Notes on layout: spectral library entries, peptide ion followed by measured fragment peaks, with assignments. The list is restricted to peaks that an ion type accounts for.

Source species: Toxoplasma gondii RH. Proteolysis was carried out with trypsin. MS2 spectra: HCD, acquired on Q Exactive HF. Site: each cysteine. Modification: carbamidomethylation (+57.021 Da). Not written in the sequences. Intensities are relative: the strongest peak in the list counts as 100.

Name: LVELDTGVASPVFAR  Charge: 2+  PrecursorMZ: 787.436
120.081	46	F immonium
158.092	9	y1-NH3
159.077	10	internal TG
169.133	8	internal PV-CO
175.120	36	y1
185.093	8	internal SP
185.165	100	a2
197.129	15	internal PV
201.123	13	internal VE-CO
213.160	81	b2
215.139	22	internal EL-CO
217.081	11	internal DT
225.124	10	internal EL-H2O
228.136	7	internal GVA
229.118	21	internal VE
243.133	12	internal EL
342.203	48	b3
376.197	8	y3-NH3
393.224	6	y3
457.229	7	internal VELD
589.351	29	y5
676.377	33	y6
728.373	8	b7
747.417	90	y7
846.488	21	y8
903.505	66	y9
1004.557	62	y10
1101.557	8	y11-H2O
1119.580	76	y11
1232.682	28	y12
1361.716	27	y13
Match probability: 0.99

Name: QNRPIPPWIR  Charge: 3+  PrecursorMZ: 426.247
101.072	11	a1
112.087	5	R-NH3 immonium
159.092	5	W immonium
175.119	29	y1
200.109	4	b3(2+)
248.635	5	b4(2+)
254.161	4	internal RP
256.145	7	internal PW-CO
284.141	16	internal PW
286.172	16	y4(2+)
288.202	8	y2
296.171	12	b5-H2O(2+)
334.695	15	y5(2+)
382.184	38	b3-NH3
399.210	19	b3
457.258	5	y3-NH3
474.284	22	y3
479.237	5	b4-NH3
496.264	10	b4
554.309	10	y4-NH3
571.336	100	y4
581.352	45	a5
592.320	18	b5-NH3
609.349	36	b5
651.361	5	y5-NH3
668.387	42	y5
Match probability: 0.99